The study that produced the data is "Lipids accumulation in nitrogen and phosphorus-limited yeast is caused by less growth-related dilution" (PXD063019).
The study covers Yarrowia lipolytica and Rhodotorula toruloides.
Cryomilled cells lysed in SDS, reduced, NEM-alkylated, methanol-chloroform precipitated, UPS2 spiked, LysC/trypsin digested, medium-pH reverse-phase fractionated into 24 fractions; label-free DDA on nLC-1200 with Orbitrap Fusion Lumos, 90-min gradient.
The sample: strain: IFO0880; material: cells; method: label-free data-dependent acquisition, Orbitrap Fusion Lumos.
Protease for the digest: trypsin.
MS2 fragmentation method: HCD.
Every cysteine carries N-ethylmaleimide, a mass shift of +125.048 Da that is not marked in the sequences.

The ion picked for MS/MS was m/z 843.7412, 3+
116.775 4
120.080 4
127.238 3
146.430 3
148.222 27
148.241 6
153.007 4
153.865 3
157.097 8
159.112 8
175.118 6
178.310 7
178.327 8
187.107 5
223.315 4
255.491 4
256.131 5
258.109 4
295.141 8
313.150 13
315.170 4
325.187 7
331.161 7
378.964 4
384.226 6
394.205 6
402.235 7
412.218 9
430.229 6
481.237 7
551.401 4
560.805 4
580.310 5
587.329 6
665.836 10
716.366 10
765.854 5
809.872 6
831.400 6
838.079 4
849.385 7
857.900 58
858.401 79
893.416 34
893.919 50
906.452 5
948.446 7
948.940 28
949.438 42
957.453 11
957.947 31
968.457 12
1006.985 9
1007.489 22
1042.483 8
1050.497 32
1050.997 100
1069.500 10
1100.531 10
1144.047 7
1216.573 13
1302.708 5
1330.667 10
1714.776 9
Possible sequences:
1. VGSSVSVQAPSWQFTHDEGAQVGR, 99%
PTMs: none | Calculated monoisotopic mass: 2528.2044 Da | Intensity explained: 58% | Cleavages seen: 15 of 23 | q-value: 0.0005
Peak annotations:
120.080: immonium F
157.097: b2
175.118: y1
256.131: internal-APS
258.109: internal-EGA
313.150: b4-H2O
331.161: b4
402.235: a5
412.218: b5-H2O
430.229: b5
587.329: y6
716.366: y7
765.854: y13++
831.400: y8
838.079: precursor-NH3+++
849.385: y15-NH3++
857.900: y15++
858.401: y15++ M+1
893.416: y16++
893.919: y16++ M+1
948.446: y17-H2O++
948.940: y17-NH3++
949.438: y17-NH3++ M+1
957.453: y17++
968.457: y9
1006.985: y18++
1050.497: y19++
1069.500: y10
1216.573: y11
1714.776: y15